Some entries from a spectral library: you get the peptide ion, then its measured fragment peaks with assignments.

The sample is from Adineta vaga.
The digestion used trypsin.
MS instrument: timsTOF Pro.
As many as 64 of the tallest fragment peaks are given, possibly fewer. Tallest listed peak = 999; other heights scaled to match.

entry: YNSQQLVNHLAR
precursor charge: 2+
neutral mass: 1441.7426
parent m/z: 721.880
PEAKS
295.130 (15)
310.175 (14)
358.162 (19)
385.110 (20)
413.713 (17)
456.197 (17)
475.785 (20) [y8 2+]
493.208 (37) [b4]
522.790 (27)
532.745 (17)
567.298 (20)
571.286 (15)
583.330 (42) [y10 2+]
583.827 (49) [y10 2+ iso1]
591.361 (24)
593.312 (25) [y5-NH3]
605.816 (16)
608.311 (19)
609.325 (16)
610.342 (155) [y5]
621.262 (56) [b5]
657.293 (23)
677.872 (23)
683.281 (17)
684.350 (16)
686.368 (24)
692.377 (21)
693.860 (19)
701.311 (18)
709.412 (196) [y6]
712.842 (15)
713.772 (25)
713.819 (20)
716.375 (16)
716.448 (14)
723.862 (47)
755.388 (22)
763.939 (18)
805.472 (40) [y7-NH3]
814.435 (25)
822.497 (151) [y7]
826.404 (17)
832.470 (17)
834.228 (17)
858.384 (19)
873.555 (16)
896.171 (15)
918.448 (15)
933.518 (35)
933.556 (19)
942.524 (29)
950.554 (106) [y8]
951.531 (15)
991.450 (15)
1078.615 (30) [y9]
1159.567 (140)
1165.646 (49) [y10]
1279.690 (40) [y11]
1290.638 (24)
1407.696 (77)
1425.726 (157)
1442.656 (80)
1442.751 (999) [p]
2042.998 (75)
Confidence in the match: 99%

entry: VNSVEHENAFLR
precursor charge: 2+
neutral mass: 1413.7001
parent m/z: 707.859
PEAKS
214.118 (12) [b2]
283.140 (24) [b3-H2O]
301.153 (60) [b3]
400.224 (11) [b4]
506.308 (23) [y4]
508.249 (18) [y8 2+]
529.261 (17) [b5]
620.355 (49) [y5]
621.296 (10)
648.307 (29) [b6-H2O]
663.813 (21)
666.325 (44) [b6]
674.382 (10)
698.849 (25) [p-H2O 2+]
699.347 (35) [p-NH3 2+]
700.371 (19)
749.391 (68) [y6]
770.334 (10)
795.363 (33) [b7]
816.419 (10)
868.436 (11) [y7-H2O]
886.450 (157) [y7]
980.458 (11) [b9]
997.479 (23) [y8-H2O]
1015.498 (160) [y8]
1097.518 (20) [y9-NH3]
1114.570 (68) [y9]
1116.572 (20)
1201.595 (134) [y10]
1297.620 (48) [y11-H2O]
1315.638 (166) [y11]
1397.683 (90)
1413.772 (80)
1414.711 (999) [p]
1416.662 (14)
1416.781 (20)
2119.946 (12)
5000.000 (11)
Confidence in the match: 99%

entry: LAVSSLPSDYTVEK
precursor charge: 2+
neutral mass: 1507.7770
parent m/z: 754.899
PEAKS
270.138 (12)
270.146 (17)
284.198 (32) [b3]
300.117 (13) [int(PSD)]
323.173 (12)
326.208 (15)
341.183 (29)
359.193 (18)
359.230 (16)
367.234 (26)
369.214 (19)
371.232 (37) [b4]
375.226 (14) [y3]
401.240 (17)
412.255 (12)
422.242 (32)
428.177 (14)
430.267 (12) [a5]
436.258 (18)
440.251 (83) [b5-H2O]
454.266 (67)
458.262 (56) [b5]
463.184 (15) [int(PSDY)]
466.303 (21)
472.276 (40)
476.273 (34) [y4]
508.315 (17)
513.266 (15)
525.341 (23)
526.325 (13)
535.325 (22)
541.262 (13)
543.350 (45) [a6]
546.221 (35)
553.336 (96) [b6-H2O]
564.232 (23) [int(PSDYT)]
571.346 (62) [b6]
635.300 (14)
639.337 (51) [y5]
645.288 (50)
662.836 (15) [y12 2+]
663.299 (32) [int(PSDYTV)]
745.380 (22)
746.351 (16)
774.327 (14)
792.344 (31)
841.395 (37) [y7]
920.437 (35) [y8-H2O]
938.447 (999) [y8]
966.482 (42)
1051.530 (141) [y9]
1120.553 (31) [y10-H2O]
1138.563 (141) [y10]
1194.650 (13)
1207.581 (27) [y11-H2O]
1225.594 (223) [y11]
1306.651 (15) [y12-H2O]
1324.664 (69) [y12]
1411.645 (12)
1490.707 (19)
1490.774 (33)
1491.645 (14)
1510.670 (34)
5000.000 (69)
Confidence in the match: 99%

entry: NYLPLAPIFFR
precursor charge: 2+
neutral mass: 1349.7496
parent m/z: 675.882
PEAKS
226.119 (19)
247.108 (67)
250.119 (100) [a2]
265.118 (169)
278.112 (78) [b2]
293.113 (122)
311.139 (27)
327.205 (36)
341.220 (48)
345.213 (304)
346.224 (27)
374.172 (34) [b3-NH3]
391.198 (143) [b3]
394.181 (23)
422.171 (59)
440.182 (103)
440.295 (23)
443.266 (25)
454.307 (41)
458.299 (115)
507.262 (57)
524.285 (28)
525.268 (32)
535.259 (85)
537.331 (27) [y9 2+]
537.834 (27) [y9 2+ iso1]
553.268 (58)
567.386 (25)
571.381 (62)
573.380 (19)
582.342 (28) [y4]
601.373 (98)
619.333 (25)
637.354 (28)
648.343 (35)
666.356 (24)
679.396 (245) [y5]
685.424 (300)
696.394 (34)
696.430 (37)
714.457 (52)
717.356 (25)
733.402 (23) [y6-NH3]
736.369 (22)
750.431 (201) [y6]
752.392 (58) [b7-NH3]
762.372 (30)
763.382 (41)
780.392 (24)
780.480 (26)
798.509 (559)
863.512 (131) [y7]
864.417 (40)
875.454 (48)
905.463 (20)
911.595 (287)
922.494 (27)
960.568 (999) [y8]
1058.666 (216)
1066.549 (21)
1073.652 (88) [y9]
1322.742 (21)
1350.671 (34)
1352.666 (30)
Confidence in the match: 99%